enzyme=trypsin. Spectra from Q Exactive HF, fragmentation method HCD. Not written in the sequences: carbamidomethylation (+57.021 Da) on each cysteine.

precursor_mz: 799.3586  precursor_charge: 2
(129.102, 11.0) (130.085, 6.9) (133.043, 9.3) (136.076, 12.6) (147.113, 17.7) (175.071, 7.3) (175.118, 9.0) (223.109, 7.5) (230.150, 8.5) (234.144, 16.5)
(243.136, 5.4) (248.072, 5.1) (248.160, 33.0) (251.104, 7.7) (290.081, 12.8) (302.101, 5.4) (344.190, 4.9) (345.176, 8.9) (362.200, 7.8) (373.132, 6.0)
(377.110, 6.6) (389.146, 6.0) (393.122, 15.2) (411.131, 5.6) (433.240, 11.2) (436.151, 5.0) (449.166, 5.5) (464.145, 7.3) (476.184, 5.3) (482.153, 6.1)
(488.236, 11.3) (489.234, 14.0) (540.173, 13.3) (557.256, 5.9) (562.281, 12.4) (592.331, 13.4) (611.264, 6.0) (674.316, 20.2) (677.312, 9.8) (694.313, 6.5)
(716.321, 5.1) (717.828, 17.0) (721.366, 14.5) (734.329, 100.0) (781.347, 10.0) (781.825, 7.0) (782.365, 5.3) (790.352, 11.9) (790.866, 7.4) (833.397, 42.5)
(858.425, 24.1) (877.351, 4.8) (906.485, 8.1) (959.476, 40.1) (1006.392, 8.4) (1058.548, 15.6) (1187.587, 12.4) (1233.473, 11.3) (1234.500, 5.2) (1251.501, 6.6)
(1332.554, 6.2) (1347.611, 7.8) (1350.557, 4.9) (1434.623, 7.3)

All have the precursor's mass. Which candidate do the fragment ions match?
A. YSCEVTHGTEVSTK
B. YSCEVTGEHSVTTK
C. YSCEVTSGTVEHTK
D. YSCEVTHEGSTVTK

D fits best. b and y ions with a match: 15 for A, 13 for B, 13 for C and 18 for D.

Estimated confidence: firm
Peak annotations:
ion	m/z
y1	147.11
y2	248.16
y6	592.33
y7	721.37
y8	858.43
y9	959.48
y10	1058.55
y11	1187.59
y12	1347.61
y12^2+	674.32
y13^2+	717.83
b2	251.10
b3	411.13
b4	540.17
b7	877.35
b8	1006.39
b11	1251.50
b12	1350.56
y1-H2O	129.10
y1-NH3	130.09
y2-H2O	230.15
b3-H2O	393.12
b11-H2O	1233.47
b12-H2O	1332.55
a2	223.11
precursor-H2O^2+	790.35
internal-SC	248.07
internal-CE	290.08
internal-GSTV	345.18
internal-SCE	377.11
internal-CEV	389.15
internal-SCEV	476.18
imm(C(cam))	133.04
imm(Y)	136.08